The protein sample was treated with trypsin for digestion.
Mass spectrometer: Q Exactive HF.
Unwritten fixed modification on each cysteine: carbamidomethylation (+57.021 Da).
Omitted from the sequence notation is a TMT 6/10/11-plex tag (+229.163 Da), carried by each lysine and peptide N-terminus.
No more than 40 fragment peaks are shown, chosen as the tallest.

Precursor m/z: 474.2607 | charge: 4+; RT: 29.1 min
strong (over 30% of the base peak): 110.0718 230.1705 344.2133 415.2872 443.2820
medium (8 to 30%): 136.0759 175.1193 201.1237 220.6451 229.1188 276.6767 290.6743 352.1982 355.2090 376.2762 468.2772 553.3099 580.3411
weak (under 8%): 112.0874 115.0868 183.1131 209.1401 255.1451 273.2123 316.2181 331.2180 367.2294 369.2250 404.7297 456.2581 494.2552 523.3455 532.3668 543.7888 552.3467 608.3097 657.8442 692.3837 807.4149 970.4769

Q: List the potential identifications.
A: NVHVEVYDRPSPPR (very high)

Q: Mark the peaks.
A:
m/z 175.1193: y1
m/z 369.2250: y3
m/z 456.2581: y4
m/z 553.3099: y5
m/z 355.2090: y6^2+
m/z 494.2552: y8^2+
m/z 543.7888: y9^2+
m/z 608.3097: y10^2+
m/z 657.8442: y11^2+
m/z 344.2133: b1
m/z 443.2820: b2
m/z 580.3411: b3
m/z 290.6743: b3^2+
m/z 404.7297: b5^2+
m/z 255.1451: y2-17
m/z 352.1982: y3-17
m/z 692.3837: y6-17
m/z 807.4149: y7-17
m/z 970.4769: y8-17
m/z 316.2181: a1
m/z 415.2872: a2
m/z 552.3467: a3
m/z 201.1237: int. VE-28
m/z 229.1188: int. VE
m/z 110.0718: imm. H
m/z 112.0874: imm. R-17
m/z 136.0759: imm. Y
m/z 230.1705: intact tag

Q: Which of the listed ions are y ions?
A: y1, y3, y4, y5, y6, y8, y9, y10 and y11.